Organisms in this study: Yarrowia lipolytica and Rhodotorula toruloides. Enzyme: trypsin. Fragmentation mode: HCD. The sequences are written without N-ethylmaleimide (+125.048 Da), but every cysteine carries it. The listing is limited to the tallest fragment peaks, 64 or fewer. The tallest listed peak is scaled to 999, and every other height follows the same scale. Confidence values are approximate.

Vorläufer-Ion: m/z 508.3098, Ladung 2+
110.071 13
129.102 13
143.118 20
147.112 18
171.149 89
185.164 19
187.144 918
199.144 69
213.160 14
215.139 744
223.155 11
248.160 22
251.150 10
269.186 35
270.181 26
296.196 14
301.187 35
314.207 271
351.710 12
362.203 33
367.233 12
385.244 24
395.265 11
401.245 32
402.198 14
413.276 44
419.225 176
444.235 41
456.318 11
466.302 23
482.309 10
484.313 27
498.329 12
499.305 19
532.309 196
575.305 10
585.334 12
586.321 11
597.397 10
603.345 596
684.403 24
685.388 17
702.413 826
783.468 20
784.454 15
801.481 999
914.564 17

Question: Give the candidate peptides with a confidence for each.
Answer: {"TLVVALGNTK": "very high"}

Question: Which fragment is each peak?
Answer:
129.10,y1-H2O
147.11,y1
171.15,VV-CO internal
185.16,LV-CO internal
187.14,a2
199.14,VV internal
213.16,LV internal
215.14,b2
248.16,y2
270.18,VVA internal
296.20,b3-H2O
314.21,b3
351.71,y7++
362.20,y3
395.27,b4-H2O
401.25,y8++
402.20,y4-NH3
413.28,b4
419.23,y4
456.32,a5
466.30,b5-H2O
484.31,b5
499.31,p-H2O++
532.31,y5
585.33,y6-H2O
586.32,y6-NH3
597.40,b6
603.35,y6
684.40,y7-H2O
685.39,y7-NH3
702.41,y7
783.47,y8-H2O
784.45,y8-NH3
801.48,y8
914.56,y9

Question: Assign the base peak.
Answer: At m/z 801.481 the ion is y8, which denotes the last 8 residues (VVALGNTK), charge 1+.

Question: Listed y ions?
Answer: y1, y2, y3, y4, y5, y6, y7, y8 and y9.

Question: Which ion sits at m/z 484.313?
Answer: m/z 484.313, ion b5, the first 5 residues (TLVVA), charge 1+.

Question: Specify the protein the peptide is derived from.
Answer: assimilatory sulfite reductase (NADPH) (FGENESH: predicted gene_1.333, A0A0K3C730, Rhodotorula toruloides), residues 395 to 404; number of other genes with the same peptide: 2.